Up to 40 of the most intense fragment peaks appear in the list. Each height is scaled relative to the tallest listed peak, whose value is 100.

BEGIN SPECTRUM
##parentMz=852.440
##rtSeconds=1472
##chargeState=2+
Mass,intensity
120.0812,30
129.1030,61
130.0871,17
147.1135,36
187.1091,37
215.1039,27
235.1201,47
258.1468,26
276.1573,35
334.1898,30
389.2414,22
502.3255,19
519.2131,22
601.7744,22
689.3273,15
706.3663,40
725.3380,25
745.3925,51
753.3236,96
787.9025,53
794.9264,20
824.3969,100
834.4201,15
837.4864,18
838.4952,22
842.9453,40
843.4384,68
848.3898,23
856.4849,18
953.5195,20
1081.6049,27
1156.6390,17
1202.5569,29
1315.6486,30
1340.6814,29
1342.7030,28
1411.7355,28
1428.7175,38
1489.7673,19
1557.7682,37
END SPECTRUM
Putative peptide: DVFGESGRPQELLEK - high, 99%
PTMs: none; Chemical formula: C74H118N20O26; Theoretical neutral mass: 1702.8526 Da; Intensity explained: 53%; Backbone bonds with an ion: 9 of 14; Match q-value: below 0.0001; Organism: Acididesulfobacillus acetoxydans; Precursor neutral mass: 1702.865 Da; Stretches of unproven order: G4-E5, S6-R8, P9-E11
Peak labels:
y1 147.1135
y2 276.1573
y3 389.2414
y4 502.3255
y7 856.4849
y10 1156.6390
y12 1342.7030
y13 1489.7673
y13++ 745.3925
y14++ 794.9264
b2 215.1039
b8 848.3898
b11 1202.5569
b11++ 601.7744
b12 1315.6486
b13 1428.7175
b14 1557.7682
y1-H2O 129.1030
y1-NH3 130.0871
y2-H2O 258.1468
a2 187.1091
precursor-H2O++ 843.4384
imm F 120.0812

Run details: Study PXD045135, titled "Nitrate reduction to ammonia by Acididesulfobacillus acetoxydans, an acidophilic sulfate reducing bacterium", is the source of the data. Derived from Acididesulfobacillus acetoxydans. The protease used was trypsin. Fragmentation: HCD; instrument: Orbitrap Exploris 480.